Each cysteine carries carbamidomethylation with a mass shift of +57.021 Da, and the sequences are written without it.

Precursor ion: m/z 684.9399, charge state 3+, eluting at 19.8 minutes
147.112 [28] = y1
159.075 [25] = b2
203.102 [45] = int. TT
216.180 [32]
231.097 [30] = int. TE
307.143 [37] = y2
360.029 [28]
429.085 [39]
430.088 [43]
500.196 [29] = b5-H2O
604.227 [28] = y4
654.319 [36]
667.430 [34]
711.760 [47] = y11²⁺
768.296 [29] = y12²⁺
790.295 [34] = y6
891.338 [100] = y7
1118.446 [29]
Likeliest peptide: GTTEEICNQETADCHCK
Estimated probability: 99%
Lower-ranked matches: -
Modified residues: only the fixed ones | Precursor error: -0.2 ppm | Intensity explained: 64% | Protein: Laminin subunit alpha (A0A7M7Q8R6) | Order not shown by the fragments: G1-T2, T3-E5, C7-E10, A12-D13, C14-H15

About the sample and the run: Sample origin: Nasonia vitripennis. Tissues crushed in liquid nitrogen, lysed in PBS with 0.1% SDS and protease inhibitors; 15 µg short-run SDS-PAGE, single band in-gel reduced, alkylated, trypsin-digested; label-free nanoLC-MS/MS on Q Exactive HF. The protease here was trypsin. Instrument for these spectra: Q Exactive HF.